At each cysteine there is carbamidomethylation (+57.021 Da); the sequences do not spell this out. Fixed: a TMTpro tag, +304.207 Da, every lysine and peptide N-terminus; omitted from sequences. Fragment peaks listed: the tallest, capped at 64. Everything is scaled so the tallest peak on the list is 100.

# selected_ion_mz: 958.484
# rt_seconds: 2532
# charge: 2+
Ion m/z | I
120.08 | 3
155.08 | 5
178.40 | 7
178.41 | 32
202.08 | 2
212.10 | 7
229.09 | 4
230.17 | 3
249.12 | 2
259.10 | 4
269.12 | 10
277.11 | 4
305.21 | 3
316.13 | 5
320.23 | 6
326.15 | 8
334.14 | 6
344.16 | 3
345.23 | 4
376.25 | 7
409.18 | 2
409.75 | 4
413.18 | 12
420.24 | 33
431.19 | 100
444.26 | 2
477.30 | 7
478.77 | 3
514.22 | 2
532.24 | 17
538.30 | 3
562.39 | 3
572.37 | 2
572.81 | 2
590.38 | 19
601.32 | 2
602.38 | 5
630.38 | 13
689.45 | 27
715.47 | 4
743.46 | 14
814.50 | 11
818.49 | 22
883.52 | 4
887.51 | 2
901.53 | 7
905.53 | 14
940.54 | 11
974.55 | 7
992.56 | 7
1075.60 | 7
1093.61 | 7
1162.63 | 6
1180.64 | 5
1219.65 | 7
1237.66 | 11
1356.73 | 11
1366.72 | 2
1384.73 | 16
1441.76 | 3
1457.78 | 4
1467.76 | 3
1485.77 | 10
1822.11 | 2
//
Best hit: ATLVESSTSGFTPGGGGS
Estimated confidence: 99%
Formula: C75[13C]7H131N19[15N]2O31
Calculated mass: 1914.9495 Da
Share of listed intensity explained: 69%
Bonds covered: 14 of 17
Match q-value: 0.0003
Source protein: Nuclear autoantigenic sperm protein (NASP, P49321)
Protein positions: 672-689
Species: Homo sapiens
Precursor neutral mass: 1914.953 Da
Labelled peaks: imm. F = 120.08; internal-PG = 155.08; y3-H2O = 202.08; internal-PGG = 212.10; internal-GGGG = 229.09; internal-FT = 249.12; y4-H2O = 259.10; internal-PGGG = 269.12; y4 = 277.11; cleaved tag = 305.21; y5-H2O = 316.13; internal-PGGGG = 326.15; y5 = 334.14; b1 = 376.25; y6-H2O = 413.18; y6 = 431.19; b2 = 477.30; y7-H2O = 514.22; y7 = 532.24; a3 = 562.39; b3-H2O = 572.37; b3 = 590.38; b4 = 689.45; b5 = 818.49; b6-H2O = 887.51; b6 = 905.53; b7-H2O = 974.55; b7 = 992.56; b8-H2O = 1075.60; b8 = 1093.61; b9-H2O = 1162.63; b9 = 1180.64; b10-H2O = 1219.65; b10 = 1237.66; a11 = 1356.73; b11-H2O = 1366.72; b11 = 1384.73; a12 = 1457.78; b12-H2O = 1467.76; b12 = 1485.77

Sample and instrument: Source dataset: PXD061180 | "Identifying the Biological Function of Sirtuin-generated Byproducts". The material is from Homo sapiens. The sample: strain: HCT116; material: cell lysate; extract: soluble fraction after 48-58 °C heat gradient; multiplexed treatments: water control, O-acetyl-ADP-ribose, ADP-ribose, nicotinamide, NAD, AMP (1 mM each). Digestion protease: trypsin. Instrument = Orbitrap Fusion Lumos; fragmentation = HCD.